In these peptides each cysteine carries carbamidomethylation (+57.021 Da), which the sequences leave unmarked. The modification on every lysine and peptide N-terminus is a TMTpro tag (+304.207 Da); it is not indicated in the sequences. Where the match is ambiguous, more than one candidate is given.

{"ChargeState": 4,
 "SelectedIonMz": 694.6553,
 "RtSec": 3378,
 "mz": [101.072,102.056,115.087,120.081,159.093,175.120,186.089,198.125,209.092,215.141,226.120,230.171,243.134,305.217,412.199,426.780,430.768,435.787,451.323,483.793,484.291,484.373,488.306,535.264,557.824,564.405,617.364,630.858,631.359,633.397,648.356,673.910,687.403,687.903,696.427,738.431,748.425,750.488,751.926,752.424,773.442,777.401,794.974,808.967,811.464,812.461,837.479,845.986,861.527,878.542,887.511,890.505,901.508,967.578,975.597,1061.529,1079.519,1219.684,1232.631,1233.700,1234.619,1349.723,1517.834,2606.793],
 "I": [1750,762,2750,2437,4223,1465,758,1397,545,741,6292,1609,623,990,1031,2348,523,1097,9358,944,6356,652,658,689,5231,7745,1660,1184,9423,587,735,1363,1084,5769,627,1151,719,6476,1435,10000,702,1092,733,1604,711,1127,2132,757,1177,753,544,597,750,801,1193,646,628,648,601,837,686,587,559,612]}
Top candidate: KDNFFIELGQPQWLK (confidence 0.90)
Molecular formula: C113[13C]21H206N24[15N]6O32 | Calculated monoisotopic mass: 2774.5941 Da | Precursor error: -0.7 ppm | Matched intensity: 36% | Bonds covered: 10 of 14
Fragment ions: 101.072: imm Q | 102.056: imm E | 120.081: imm F | 159.093: imm W | 305.217: intact tag | 412.199: int. PQW | 426.780: b2 2+ | 451.323: y1 | 483.793: b3 2+ | 488.306: y5 2+ | 564.405: y2 | 630.858: b5 2+ | 687.403: b6 2+ | 750.488: y3 | 751.926: b7 2+ | 861.527: y4-NH3 | 878.542: y4 | 975.597: y5

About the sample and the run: The biological source of the sample is Mus musculus. Conditions of this sample: material: medial prefrontal cortex. Peptides were produced with trypsin as the protease. Tandem mass spectra were obtained on Orbitrap Fusion Lumos.